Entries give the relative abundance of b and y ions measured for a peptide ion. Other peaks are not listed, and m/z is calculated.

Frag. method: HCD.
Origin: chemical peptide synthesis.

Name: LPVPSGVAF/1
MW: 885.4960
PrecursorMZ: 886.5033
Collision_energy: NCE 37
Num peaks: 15
166.086 85 y1+
211.144 999 b2+
237.123 393 y2+
310.213 233 b3+
336.192 21 y3+
393.213 38 y4+
407.265 102 b4+
480.245 42 y5+
494.297 22 b5+
551.319 107 b6+
577.298 747 y6+
650.387 47 b7+
676.366 34 y7+
721.424 16 b8+
773.419 22 y8+

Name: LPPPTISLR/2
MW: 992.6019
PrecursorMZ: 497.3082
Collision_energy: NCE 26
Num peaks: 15
175.119 6 y1+
211.144 309 b2+
288.203 1 y2+
308.197 25 b3+
343.713 52 y6++
375.235 4 y3+
392.240 511 y7++
405.250 1 b4+
440.766 906 y8++
488.319 5 y4+
506.297 2 b5+
589.367 11 y5+
686.420 144 y6+
783.472 999 y7+
880.525 25 y8+

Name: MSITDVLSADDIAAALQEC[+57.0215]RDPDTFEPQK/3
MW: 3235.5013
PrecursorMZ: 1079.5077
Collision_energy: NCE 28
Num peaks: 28
147.113 59 y1+
219.080 214 b2+
275.171 49 y2+
332.164 106 b3+
372.224 999 y3+
433.212 117 b4+
501.267 90 y4+
548.238 251 b5+
647.307 174 b6+
749.383 203 y6+
847.423 41 b8+
952.944 128 y16++
961.463 433 y8+
988.463 148 y17++
1045.005 116 y18++
1102.518 132 y19++
1160.031 227 y20++
1195.550 280 y21++
1239.066 897 y22++
1244.570 44 b23++
1295.608 779 y23++
1345.142 161 y24++
1392.621 56 y11+
1403.672 242 b14+
1453.180 241 y26++
1521.664 49 y12+
1833.844 61 y15+
1975.918 62 y17+

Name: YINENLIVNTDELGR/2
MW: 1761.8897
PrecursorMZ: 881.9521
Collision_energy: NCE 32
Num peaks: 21
175.119 57 y1+
232.140 113 y2+
277.155 218 b2+
345.224 146 y3+
391.198 201 b3+
474.267 234 y4+
508.772 2 y9++
520.240 90 b4+
634.283 93 b5+
690.342 132 y6+
747.367 145 b6+
804.385 561 y7+
860.451 29 b7+
903.453 999 y8+
959.520 8 b8+
1016.537 766 y9+
1129.621 235 y10+
1243.664 259 y11+
1372.707 111 y12+
1486.750 166 y13+
1599.834 3 y14+

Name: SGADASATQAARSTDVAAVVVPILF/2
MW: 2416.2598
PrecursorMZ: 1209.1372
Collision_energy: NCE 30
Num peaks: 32
166.086 20 y1+
216.098 7 b3+
279.170 312 y2+
331.125 39 b4+
392.254 18 y3+
402.162 59 b5+
489.307 999 y4+
560.231 36 b7+
588.376 213 y5+
638.300 17 b14++
661.279 17 b8+
695.813 351 b15++
745.348 338 b16++
780.866 652 b17++
789.337 22 b9+
816.385 861 b18++
860.374 30 b10+
865.919 305 b19++
915.453 87 b20++
931.412 27 b11+
964.987 20 b21++
1013.514 11 b22++
1087.513 41 b12+
1174.545 19 b13+
1275.592 23 b14+
1390.619 91 b15+
1489.688 69 b16+
1560.725 41 b17+
1631.762 45 b18+
1730.830 70 b19+
1829.899 80 b20+
1928.967 181 b21+

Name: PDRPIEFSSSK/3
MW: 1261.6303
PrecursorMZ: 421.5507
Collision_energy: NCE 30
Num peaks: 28
147.113 252 y1+
185.098 55 b3++
204.608 17 y4++
213.087 37 b2+
233.624 97 b4++
234.145 168 y2+
278.142 30 y5++
290.166 146 b5++
321.177 160 y3+
354.687 342 b6++
369.188 99 b3+
408.209 294 y4+
428.222 103 b7++
447.732 22 y8++
466.241 50 b4+
471.738 51 b8++
515.254 24 b9++
525.783 267 y9++
555.277 306 y5+
579.325 179 b5+
583.296 999 y10++
684.320 139 y6+
708.367 344 b6+
797.404 20 y7+
855.436 76 b7+
894.457 53 y8+
942.468 30 b8+
1029.500 22 b9+

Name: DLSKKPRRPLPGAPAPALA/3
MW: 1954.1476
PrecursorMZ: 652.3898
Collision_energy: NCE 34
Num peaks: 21
203.139 327 y2+
229.118 26 b2+
274.176 8 y3+
316.150 8 b3+
371.229 82 y4+
572.340 11 b5+
596.370 5 b10++
673.407 16 b12++
692.415 4 y14++
708.925 213 b13++
756.462 6 y15++
757.452 36 b14++
792.970 948 b15++
820.510 34 y16++
825.494 7 b7+
841.497 53 b16++
864.026 352 y17++
877.015 999 b17++
877.514 958 y10+
920.568 25 y18++
933.557 36 b18++

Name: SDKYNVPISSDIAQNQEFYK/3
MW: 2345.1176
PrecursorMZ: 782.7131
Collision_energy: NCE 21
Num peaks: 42
147.113 280 y1+
310.176 373 y2+
402.698 205 b7++
414.698 18 y6++
457.245 280 y3+
459.240 126 b8++
478.727 160 y7++
502.756 125 b9++
514.246 246 y8++
546.272 23 b10++
570.788 163 y9++
586.287 194 y4+
603.786 941 b11++
608.267 29 b5+
628.301 52 y10++
660.328 459 b12++
671.817 65 y11++
695.846 327 b13++
707.336 874 b6+
714.346 183 y5+
715.333 130 y12++
759.875 194 b14++
804.389 22 b7+
816.897 80 b15++
820.402 331 y14++
828.389 557 y6+
880.926 71 b16++
917.473 291 b8+
945.447 108 b17++
956.447 617 y7+
1004.505 103 b9+
1018.982 95 b18++
1027.484 999 y8+
1091.537 44 b10+
1100.513 84 b19++
1140.568 130 y9+
1206.564 337 b11+
1255.595 69 y10+
1319.648 96 b12+
1342.627 62 y11+
1390.685 67 b13+
1429.659 73 y12+

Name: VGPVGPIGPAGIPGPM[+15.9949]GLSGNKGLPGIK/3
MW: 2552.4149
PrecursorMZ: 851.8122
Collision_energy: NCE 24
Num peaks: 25
147.113 53 y1+
157.097 30 b2+
254.150 173 b3+
353.218 198 b4+
410.240 402 b5+
414.271 199 y4+
507.293 33 b6+
570.840 26 y12++
584.377 31 y6+
620.377 257 b7+
677.398 255 b8+
692.884 74 y14++
769.922 999 y16++
845.488 128 b10+
854.974 47 y18++
883.536 47 y9+
939.019 511 y20++
967.530 626 y21++
1015.594 350 b12+
1024.072 74 y22++
1070.583 73 b24++
1072.598 544 y23++
1101.109 511 y24++
1150.643 63 y25++
1538.836 116 y16+